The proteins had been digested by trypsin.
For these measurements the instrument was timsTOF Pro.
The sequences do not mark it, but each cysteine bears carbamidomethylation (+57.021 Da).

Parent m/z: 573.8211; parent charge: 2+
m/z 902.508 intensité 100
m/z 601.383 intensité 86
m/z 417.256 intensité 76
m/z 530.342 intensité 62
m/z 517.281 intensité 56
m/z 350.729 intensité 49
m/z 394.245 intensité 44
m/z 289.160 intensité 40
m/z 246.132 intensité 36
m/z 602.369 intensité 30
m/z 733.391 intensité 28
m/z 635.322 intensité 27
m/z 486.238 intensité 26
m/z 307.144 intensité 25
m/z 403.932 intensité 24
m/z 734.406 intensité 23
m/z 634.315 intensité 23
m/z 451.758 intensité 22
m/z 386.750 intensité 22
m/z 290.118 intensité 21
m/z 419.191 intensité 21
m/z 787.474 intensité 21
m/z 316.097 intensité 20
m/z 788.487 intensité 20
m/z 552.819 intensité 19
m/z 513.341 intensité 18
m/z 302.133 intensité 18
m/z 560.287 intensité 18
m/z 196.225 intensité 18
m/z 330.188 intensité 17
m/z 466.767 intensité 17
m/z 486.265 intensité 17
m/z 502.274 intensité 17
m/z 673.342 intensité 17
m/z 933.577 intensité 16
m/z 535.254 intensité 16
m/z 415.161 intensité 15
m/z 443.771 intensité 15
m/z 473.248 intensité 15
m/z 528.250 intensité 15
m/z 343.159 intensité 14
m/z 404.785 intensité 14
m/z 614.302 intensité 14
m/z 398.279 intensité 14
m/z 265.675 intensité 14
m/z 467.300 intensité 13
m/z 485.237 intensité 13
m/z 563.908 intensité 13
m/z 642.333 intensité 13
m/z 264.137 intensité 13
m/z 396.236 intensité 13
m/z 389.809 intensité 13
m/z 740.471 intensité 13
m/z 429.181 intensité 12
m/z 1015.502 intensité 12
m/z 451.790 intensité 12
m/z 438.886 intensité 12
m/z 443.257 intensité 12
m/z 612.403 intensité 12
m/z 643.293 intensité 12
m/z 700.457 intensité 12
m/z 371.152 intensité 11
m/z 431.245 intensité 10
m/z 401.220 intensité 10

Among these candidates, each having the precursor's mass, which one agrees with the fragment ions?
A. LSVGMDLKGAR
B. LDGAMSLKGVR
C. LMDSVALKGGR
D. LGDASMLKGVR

The answer is LMDSVALKGGR, option C.

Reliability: very strong
Matched peaks: 289.160 = y3+, 417.256 = y4+, 530.342 = y5+, 265.675 = y5++, 601.383 = y6+, 700.457 = y7+, 350.729 = y7++, 787.474 = y8+, 394.245 = y8++, 902.508 = y9+, 451.758 = y9++, 517.281 = y10++, 429.181 = b4-H2O+, 528.250 = b5-H2O+, 302.133 = DSV internal